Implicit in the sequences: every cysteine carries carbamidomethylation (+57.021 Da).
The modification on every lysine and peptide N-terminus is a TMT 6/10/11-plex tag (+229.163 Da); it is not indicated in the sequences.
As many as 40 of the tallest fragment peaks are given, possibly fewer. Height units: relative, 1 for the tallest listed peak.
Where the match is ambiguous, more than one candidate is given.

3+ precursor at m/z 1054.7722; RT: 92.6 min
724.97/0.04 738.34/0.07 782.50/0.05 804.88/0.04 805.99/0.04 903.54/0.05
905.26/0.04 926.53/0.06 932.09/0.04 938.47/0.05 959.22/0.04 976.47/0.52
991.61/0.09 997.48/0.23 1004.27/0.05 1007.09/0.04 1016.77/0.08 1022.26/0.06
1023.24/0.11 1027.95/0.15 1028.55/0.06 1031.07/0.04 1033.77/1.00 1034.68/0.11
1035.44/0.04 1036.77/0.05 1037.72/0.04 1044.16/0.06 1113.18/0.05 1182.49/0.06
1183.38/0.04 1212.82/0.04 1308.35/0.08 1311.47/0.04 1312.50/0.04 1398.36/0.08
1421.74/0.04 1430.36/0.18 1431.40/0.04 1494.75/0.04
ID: TYEDM(ox)TLEELEDHEDEFNEEDER
Reliability: good, 90%
Modified residues: oxidation on M5
Formula: C128[13C]4H193N30[15N]O57S
Calculated mass: 3161.2982 Da
Error: -1.1 ppm
From protein: Phosducin-like protein 3 (PDCL3, Q9H2J4)
Observed mass: 3161.295 Da
Residues the ladder does not order: T1-D4, M5-E9, L10-E11, D15-E16, F17-E19, E20-D21
Annotated peaks:
- 1430.36: b21^2
- 1308.35: b19^2
- 738.34: b4
- 1182.49: y9
- 926.53: b13^2
- 903.54: y14^2
- 1113.18: b16^2
- 938.47: y7
- 782.50: y12^2
- 724.97: y11^2
- 1311.47: y10
- 1183.38: y9 M+1
- 1494.75: b22^2
- 1312.50: y10 M+1

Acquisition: The sample derives from Homo sapiens. For digestion, trypsin was used. The spectra come from Orbitrap Fusion Lumos, and fragmentation was by CID. MS2 resolution: low (0.5 m/z tolerance).